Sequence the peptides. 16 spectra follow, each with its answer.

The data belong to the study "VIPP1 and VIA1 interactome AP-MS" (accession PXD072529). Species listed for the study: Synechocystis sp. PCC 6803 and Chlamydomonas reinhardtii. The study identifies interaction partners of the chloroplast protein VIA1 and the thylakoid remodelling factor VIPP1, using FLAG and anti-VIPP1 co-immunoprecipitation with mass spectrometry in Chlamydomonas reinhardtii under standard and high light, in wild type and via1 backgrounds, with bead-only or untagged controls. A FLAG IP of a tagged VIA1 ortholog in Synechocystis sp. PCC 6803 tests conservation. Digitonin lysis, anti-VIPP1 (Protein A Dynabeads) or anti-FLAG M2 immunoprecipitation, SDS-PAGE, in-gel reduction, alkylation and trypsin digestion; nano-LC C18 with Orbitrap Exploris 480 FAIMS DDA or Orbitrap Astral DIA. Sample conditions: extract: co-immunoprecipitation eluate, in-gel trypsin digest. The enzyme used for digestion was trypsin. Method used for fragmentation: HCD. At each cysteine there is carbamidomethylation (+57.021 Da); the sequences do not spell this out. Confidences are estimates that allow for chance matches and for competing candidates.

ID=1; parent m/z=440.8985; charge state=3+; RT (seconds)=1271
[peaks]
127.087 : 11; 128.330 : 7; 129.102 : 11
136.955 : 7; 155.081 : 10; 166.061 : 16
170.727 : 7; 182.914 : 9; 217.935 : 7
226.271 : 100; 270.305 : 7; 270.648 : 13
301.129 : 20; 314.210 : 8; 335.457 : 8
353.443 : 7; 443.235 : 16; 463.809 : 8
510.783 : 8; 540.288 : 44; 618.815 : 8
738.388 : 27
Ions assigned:
270.65  y5^2
301.13  b2
443.24  y4
510.78  y10^2
540.29  y5
738.39  y7
Assignment: YHGPKPTPGPNR
Assignment confidence: 90%
Formula: C59H89N19O16 | Backbone bonds with an ion: 4 of 11

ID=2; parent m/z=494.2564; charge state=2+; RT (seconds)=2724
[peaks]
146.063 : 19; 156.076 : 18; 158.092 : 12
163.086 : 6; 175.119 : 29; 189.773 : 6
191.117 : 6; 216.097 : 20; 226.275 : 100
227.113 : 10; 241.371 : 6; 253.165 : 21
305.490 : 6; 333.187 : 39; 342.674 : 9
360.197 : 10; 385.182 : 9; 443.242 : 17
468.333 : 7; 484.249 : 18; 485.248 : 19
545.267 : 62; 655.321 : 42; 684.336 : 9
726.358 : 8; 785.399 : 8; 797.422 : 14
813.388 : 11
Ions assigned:
146.06  a1
158.09  y1-17
175.12  y1
216.10  y4-17^2
333.19  y3
342.67  y6-17^2
443.24  b3
485.25  precursor-18^2
545.27  y5
655.32  b5
684.34  y6-17
726.36  b6
785.40  a7
797.42  y7-17
813.39  b7
Assignment: [Acetyl]-MLRPDASR
Assignment confidence: 95%
Formula: C40H70N14O13S | Backbone bonds with an ion: 4 of 7

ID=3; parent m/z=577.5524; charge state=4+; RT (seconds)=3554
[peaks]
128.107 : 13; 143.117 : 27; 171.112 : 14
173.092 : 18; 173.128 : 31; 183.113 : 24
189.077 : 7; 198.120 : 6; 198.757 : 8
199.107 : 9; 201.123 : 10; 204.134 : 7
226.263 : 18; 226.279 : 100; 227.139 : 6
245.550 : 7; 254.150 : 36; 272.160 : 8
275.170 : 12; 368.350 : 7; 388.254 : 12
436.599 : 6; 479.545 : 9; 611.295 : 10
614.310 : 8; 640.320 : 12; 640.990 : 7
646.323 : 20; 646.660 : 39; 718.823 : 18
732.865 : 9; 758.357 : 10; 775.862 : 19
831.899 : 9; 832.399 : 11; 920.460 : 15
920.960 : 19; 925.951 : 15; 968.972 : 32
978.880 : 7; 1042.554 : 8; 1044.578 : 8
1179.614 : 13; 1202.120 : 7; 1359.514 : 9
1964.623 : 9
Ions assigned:
173.13  a2
183.11  b2-18
201.12  b2
204.13  y2
254.15  b3-18
272.16  b3
275.17  y3
388.25  y4
611.30  internal PTQFH
646.32  y17^3
646.66  y17^3 M+1
758.36  internal PTQFHF
920.46  y16^2
920.96  y16^2 M+1
968.97  y17^2
1042.55  y10
1179.61  y11
Assignment: VTAVPTQFHFHSTSEHLLAGK
Assignment confidence: 90%
Formula: C105H159N29O30 | Backbone bonds with an ion: 9 of 20

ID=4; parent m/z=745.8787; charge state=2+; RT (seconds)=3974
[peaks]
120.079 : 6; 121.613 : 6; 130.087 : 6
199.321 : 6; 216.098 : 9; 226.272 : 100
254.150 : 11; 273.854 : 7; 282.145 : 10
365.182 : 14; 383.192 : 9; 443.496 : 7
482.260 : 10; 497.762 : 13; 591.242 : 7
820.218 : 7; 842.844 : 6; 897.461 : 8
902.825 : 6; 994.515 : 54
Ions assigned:
130.09  y1-17
216.10  internal TN
254.15  a3
282.15  b3
365.18  b4-18
383.19  b4
482.26  y4
497.76  y9^2
897.46  y8
994.52  y9
Assignment: [Gln->pyro-Glu]-QAVTNPTNTVYATK
Assignment confidence: 90%
Formula: C65H103N17O23 | Backbone bonds with an ion: 5 of 13

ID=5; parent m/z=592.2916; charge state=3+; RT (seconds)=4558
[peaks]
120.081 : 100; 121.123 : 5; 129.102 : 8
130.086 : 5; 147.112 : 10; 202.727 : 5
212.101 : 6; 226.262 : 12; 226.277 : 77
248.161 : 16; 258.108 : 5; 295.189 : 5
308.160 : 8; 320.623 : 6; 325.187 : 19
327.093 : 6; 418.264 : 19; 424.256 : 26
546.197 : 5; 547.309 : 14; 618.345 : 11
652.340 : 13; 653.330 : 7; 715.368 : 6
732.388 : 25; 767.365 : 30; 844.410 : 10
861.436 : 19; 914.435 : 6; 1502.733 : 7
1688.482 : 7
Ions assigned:
120.08  imm F
129.10  y1-18
130.09  y1-17
147.11  y1
212.10  b2
248.16  y2
258.11  internal AEG
308.16  b3-17
325.19  b3
418.26  y4
424.26  b4
547.31  y5
618.35  y6
652.34  b6
715.37  y7-17
732.39  y7
767.37  b7
844.41  y8-17
861.44  y8
914.44  b8
Assignment: NPLVNNDFENAEGLTK
Assignment confidence: 98%
Formula: C76H119N21O28 | Backbone bonds with an ion: 12 of 15

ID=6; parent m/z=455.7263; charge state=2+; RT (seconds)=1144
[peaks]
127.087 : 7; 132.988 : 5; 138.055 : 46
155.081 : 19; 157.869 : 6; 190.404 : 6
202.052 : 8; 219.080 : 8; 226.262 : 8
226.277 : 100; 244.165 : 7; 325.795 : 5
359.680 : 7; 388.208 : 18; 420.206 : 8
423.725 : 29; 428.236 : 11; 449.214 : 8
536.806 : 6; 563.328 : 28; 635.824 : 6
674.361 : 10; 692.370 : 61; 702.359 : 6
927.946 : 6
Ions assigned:
155.08  b2-64
219.08  b2
244.17  y2
388.21  y6-64^2
420.21  y6^2
423.73  precursor-64^2
449.21  internal EYR
563.33  y4
674.36  y5-18
692.37  y5
Assignment: AM[Oxidation]EYRPK
Assignment confidence: 99%
Formula: C39H63N11O12S | Backbone bonds with an ion: 4 of 6

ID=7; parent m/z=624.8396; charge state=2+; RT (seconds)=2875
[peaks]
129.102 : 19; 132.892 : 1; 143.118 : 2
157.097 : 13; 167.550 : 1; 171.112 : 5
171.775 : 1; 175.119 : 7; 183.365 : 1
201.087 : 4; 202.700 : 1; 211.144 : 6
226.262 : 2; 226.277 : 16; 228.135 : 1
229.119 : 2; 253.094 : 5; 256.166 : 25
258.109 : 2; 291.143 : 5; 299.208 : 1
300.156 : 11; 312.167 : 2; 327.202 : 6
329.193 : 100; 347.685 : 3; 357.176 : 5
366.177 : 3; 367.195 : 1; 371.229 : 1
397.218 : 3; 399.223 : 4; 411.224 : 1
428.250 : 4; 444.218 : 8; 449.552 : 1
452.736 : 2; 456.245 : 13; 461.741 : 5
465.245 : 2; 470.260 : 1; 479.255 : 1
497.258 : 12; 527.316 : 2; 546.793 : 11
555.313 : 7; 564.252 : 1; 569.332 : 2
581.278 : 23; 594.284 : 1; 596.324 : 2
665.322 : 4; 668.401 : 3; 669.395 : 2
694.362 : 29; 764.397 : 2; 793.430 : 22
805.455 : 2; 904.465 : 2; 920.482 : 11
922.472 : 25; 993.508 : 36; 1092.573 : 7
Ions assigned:
129.10  a2
143.12  internal VA-28
157.10  b2
171.11  internal VA
175.12  y1
201.09  internal AE
229.12  internal EV
253.09  internal HD
256.17  b3
299.21  a4
300.16  internal VAE
312.17  y3-17
327.20  b4
329.19  y3
347.69  y6^2
366.18  internal IHD
397.22  y7^2
399.22  internal VVAE
428.25  a5
444.22  y4
452.74  y8-18^2
456.25  b5
461.74  y8^2
465.25  internal VIHD
497.26  y9^2
527.32  a6
546.79  y10^2
555.31  b6
564.25  y5-17
581.28  y5
596.32  y11^2
668.40  b7
694.36  y6
793.43  y7
805.46  b8
904.47  y8-18
920.48  b9
922.47  y8
993.51  y9
1092.57  y10
Assignment: GVVAEVIHDPGR
Assignment confidence: 99%
Formula: C54H89N17O17 | Backbone bonds with an ion: 10 of 11

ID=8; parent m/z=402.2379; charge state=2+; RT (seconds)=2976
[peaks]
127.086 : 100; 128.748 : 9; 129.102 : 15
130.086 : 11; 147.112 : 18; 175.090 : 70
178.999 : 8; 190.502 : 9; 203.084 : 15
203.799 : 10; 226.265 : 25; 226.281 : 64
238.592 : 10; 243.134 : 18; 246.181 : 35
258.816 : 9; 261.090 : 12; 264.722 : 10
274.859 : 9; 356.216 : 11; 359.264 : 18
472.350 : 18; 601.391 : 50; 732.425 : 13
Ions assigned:
129.10  y1-18
130.09  y1-17
147.11  y1
175.09  a2
203.08  b2
243.13  internal EI
246.18  y2
261.09  internal ME
356.22  internal EII
359.26  y3
472.35  y4
601.39  y5
732.43  y6
Assignment: AMEIIVK
Assignment confidence: 99%
Formula: C36H66N8O10S | Backbone bonds with an ion: 6 of 6

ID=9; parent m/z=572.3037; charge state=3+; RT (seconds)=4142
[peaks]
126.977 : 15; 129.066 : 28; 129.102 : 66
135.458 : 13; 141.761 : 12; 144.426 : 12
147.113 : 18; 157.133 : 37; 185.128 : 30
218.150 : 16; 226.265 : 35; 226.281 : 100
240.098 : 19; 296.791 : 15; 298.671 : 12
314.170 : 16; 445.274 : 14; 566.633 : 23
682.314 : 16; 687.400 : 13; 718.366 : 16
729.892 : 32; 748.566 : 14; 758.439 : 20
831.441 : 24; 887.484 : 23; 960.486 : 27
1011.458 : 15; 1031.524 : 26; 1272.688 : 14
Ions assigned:
129.10  y1-18
147.11  y1
218.15  y2
240.10  b2-17
314.17  internal EAL
445.27  y5
566.63  precursor-17^3
682.31  b7-18
687.40  y7
729.89  y15^2
758.44  y8
887.48  y9
Assignment: QQSGDALKEALEAGVAK
Assignment confidence: 90%
Formula: C72H123N21O27 | Backbone bonds with an ion: 7 of 16

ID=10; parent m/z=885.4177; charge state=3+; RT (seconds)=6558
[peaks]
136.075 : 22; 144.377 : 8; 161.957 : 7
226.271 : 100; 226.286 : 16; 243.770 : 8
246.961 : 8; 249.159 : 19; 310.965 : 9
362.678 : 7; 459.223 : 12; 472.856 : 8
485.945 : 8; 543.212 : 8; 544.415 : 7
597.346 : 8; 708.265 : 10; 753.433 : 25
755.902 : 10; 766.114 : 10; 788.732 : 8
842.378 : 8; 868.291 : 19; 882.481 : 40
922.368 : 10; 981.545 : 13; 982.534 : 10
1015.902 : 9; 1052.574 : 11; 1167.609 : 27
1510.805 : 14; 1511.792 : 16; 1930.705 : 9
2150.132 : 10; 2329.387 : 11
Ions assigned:
136.08  imm Y
249.16  a2
459.22  internal PFVD
597.35  y5
708.27  internal PTYDCA
753.43  y7
755.90  y14^2
882.48  y8
981.55  y9
1052.57  y10
1167.61  y11
1510.81  y14
Assignment: LYPTYDCACPFVDAVEGVTHALR
Assignment confidence: 90%
Formula: C118H176N30O36S2 | Backbone bonds with an ion: 7 of 22

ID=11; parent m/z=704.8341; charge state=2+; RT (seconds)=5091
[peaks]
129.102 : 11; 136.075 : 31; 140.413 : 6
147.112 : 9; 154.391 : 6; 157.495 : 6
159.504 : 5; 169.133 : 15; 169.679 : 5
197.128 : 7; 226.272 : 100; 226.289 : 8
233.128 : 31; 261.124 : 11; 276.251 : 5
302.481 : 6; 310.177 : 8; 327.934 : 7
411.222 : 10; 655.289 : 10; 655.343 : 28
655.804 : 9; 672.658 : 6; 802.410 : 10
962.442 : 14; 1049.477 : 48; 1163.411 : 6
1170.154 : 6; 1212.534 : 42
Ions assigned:
129.10  y1-18
136.08  imm Y
147.11  y1
169.13  a2
197.13  b2
233.13  internal PY-28
261.12  internal PY
310.18  y2
411.22  y3
655.34  y5
802.41  y6
962.44  y7
1049.48  y8
1212.53  y9
Assignment: VPYSCFPFTYK
Assignment confidence: 99%
Formula: C69H93N13O17S | Backbone bonds with an ion: 8 of 10

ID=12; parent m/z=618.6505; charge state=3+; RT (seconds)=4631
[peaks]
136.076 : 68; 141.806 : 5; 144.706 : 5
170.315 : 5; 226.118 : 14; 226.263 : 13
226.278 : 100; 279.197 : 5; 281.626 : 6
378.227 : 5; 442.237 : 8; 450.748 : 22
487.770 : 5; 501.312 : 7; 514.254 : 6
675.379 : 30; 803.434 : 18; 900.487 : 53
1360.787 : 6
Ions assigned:
136.08  imm Y
226.12  internal PQ
442.24  y8-17^2
450.75  y8^2
501.31  y4
675.38  y6
803.43  y7
900.49  y8
Assignment: LSQLEGYYPQSSNVLR
Assignment confidence: 90%
Formula: C82H128N22O27 | Backbone bonds with an ion: 4 of 15

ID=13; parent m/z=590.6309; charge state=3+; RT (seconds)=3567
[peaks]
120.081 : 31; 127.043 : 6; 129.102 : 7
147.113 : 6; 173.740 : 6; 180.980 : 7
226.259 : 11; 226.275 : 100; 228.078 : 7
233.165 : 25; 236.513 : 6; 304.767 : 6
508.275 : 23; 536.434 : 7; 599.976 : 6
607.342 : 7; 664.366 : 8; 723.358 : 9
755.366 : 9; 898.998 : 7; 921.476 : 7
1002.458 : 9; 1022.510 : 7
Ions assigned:
120.08  imm F
129.10  y1-18
147.11  y1
233.17  a2
508.28  y4
607.34  y5
664.37  y6
755.37  y14^2
921.48  y9
1022.51  y10
Assignment: LFPDM[Oxidation]KTDAAGVPTYK
Assignment confidence: 90%
Formula: C80H124N18O25S | Backbone bonds with an ion: 7 of 15

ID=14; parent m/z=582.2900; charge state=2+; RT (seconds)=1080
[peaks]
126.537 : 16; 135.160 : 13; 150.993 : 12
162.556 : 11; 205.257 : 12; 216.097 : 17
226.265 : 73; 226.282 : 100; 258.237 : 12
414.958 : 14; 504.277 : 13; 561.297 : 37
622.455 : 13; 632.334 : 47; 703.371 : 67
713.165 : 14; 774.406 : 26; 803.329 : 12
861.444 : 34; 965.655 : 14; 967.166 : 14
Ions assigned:
216.10  b3
504.28  y6
561.30  y7
632.33  y8
703.37  y9
774.41  y10
861.44  y11
Assignment: AGSSSAAAGTGAGAK
Assignment confidence: 90%
Formula: C45H78N16O20 | Backbone bonds with an ion: 7 of 14

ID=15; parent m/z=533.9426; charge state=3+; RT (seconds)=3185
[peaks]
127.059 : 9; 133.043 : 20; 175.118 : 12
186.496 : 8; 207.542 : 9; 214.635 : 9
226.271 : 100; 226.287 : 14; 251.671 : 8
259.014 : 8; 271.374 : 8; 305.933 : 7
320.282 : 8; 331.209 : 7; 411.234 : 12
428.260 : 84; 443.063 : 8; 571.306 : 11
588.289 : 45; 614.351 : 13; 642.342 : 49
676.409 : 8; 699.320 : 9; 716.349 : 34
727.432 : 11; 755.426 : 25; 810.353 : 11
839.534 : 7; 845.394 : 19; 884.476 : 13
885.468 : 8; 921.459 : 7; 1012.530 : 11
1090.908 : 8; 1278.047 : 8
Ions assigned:
133.04  imm C(cam)
175.12  y1
214.64  y4^2
331.21  y3
411.23  y4-17
428.26  y4
571.31  b5
588.29  y5
614.35  a6
642.34  b6
699.32  y6-17
716.35  y6
727.43  a7
755.43  b7
845.39  y7
884.48  b8
1012.53  b9
Assignment: KVLDDALEQCPGVR
Assignment confidence: 99%
Formula: C67H114N20O23S | Backbone bonds with an ion: 8 of 13

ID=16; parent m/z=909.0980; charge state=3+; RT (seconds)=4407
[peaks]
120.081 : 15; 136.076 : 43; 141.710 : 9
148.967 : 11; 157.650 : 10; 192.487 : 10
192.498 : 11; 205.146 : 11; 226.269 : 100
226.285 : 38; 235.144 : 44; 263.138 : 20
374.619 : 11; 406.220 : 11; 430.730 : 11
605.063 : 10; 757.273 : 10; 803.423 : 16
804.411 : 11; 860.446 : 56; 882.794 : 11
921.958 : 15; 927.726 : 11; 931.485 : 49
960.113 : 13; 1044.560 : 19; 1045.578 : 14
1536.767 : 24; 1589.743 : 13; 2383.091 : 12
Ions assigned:
120.08  imm F
136.08  imm Y
235.14  a2
263.14  b2
430.73  y8^2
803.42  y7
804.41  y16^2
860.45  y8
931.49  y9
1044.56  y10
1536.77  y15
Assignment: YVQDNYTAYAGNSSFLAGPTDNTKK
Assignment confidence: 90%
Formula: C120H177N31O42 | Backbone bonds with an ion: 7 of 24